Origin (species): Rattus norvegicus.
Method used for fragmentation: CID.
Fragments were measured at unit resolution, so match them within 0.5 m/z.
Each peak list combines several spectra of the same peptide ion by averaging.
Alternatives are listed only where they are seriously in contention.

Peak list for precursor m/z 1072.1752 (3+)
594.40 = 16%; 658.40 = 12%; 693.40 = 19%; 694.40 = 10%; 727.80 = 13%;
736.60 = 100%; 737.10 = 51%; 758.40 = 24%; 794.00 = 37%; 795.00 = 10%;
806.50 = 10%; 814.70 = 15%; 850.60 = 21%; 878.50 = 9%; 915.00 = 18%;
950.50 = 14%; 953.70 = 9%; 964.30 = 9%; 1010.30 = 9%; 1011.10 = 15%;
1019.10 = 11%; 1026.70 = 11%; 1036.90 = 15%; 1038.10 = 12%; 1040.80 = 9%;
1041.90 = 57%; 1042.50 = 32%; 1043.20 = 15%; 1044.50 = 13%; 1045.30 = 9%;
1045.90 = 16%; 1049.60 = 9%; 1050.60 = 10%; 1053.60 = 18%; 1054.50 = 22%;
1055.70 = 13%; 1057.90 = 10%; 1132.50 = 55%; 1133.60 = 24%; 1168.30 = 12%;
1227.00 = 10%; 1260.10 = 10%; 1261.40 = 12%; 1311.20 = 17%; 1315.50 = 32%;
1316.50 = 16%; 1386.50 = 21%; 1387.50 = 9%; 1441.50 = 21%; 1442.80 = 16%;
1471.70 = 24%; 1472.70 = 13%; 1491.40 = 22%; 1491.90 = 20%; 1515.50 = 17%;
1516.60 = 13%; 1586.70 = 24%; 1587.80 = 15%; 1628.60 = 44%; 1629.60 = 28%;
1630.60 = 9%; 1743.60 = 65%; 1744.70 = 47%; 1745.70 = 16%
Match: Q[-17.0265]GSTTDNAC[+57.0215]HLFAELDPNQPASAIVNFVSK, 99%
Mods: cyclisation to pyroglutamate on Q1 and carbamidomethylation on C9 | Molecular formula: C139H212N38O48S | Calculated monoisotopic mass: 3213.5037 Da | Intensity explained: 67% | Bonds covered: 12 of 29
Marked peaks: y14++ (736.60); b16 (1743.60); b19++ (1041.90); y11 (1132.50); b16 13C (1744.70); b15 (1628.60); y15++ (794.00); b12 (1315.50); b15 13C (1629.60); b14++ (758.40); y14 (1471.70); y11 13C (1133.60); y15 (1586.70); b28++ (1491.40); b27++ (1441.50); b13 (1386.50); y16++ (850.60); y6 (693.40); y17++ (915.00); b25++ (1311.20); b14 (1515.50); b12 13C (1316.50); y15 13C (1587.80); b15++ (814.70); y18++ (950.50); y14 13C (1472.70); b14 13C (1516.60); b12++ (658.40); b24++ (1261.40); b11 (1168.30); y6 13C (694.40); y7 or b15-NH3++ (806.50); b13 13C (1387.50); y26+++ (953.70)